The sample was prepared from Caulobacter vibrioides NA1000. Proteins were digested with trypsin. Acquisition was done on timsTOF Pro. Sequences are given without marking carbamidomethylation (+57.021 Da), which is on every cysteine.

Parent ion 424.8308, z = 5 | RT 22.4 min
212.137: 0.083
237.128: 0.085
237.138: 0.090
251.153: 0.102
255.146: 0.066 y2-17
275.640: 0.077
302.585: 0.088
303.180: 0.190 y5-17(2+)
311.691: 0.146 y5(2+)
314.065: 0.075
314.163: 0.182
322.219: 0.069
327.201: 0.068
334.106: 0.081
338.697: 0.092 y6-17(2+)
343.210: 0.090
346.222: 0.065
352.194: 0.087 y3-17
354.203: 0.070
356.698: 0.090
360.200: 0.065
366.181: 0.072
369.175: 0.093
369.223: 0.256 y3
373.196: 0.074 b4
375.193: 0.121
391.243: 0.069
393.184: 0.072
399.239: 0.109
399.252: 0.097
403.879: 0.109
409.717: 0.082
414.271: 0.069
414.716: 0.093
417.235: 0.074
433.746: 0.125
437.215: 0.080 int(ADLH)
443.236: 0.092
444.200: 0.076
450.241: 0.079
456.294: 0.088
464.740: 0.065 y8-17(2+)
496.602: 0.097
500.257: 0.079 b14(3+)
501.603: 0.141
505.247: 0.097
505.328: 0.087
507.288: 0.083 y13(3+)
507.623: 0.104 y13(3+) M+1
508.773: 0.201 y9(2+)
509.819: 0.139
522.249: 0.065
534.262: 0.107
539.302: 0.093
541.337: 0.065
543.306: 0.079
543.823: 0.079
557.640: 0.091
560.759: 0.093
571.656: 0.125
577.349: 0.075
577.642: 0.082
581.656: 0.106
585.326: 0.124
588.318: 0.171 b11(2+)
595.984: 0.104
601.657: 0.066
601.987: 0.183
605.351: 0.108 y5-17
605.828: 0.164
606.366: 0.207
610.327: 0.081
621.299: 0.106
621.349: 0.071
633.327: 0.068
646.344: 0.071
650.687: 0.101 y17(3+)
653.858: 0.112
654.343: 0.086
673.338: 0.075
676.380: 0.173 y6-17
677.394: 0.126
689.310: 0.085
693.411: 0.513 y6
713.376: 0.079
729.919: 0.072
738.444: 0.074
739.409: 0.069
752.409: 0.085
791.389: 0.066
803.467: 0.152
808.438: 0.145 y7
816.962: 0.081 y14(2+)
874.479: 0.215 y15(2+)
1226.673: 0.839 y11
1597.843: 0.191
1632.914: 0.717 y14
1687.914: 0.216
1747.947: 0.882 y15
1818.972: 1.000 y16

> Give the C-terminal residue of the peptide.
Arginine, written R.

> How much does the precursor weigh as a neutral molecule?
Neutral mass: 2119.118 Da; formula: (m/z − 1.00728) × 5.

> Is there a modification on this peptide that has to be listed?
Nope.

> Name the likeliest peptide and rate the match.
AVMADLHRPLAHDAPRPPR (prob. 99%)

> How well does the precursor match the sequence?
Expected m/z 424.8317; deviation -2.1 ppm.

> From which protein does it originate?
Anthranilate synthase component 1 (trpE, A0A0H3C9J6), residues 199 to 217.

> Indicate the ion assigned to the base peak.
The ion y16 gives the peak at m/z 1818.972; it corresponds to the last 16 residues (ADLHRPLAHDAPRPPR), charge 1+.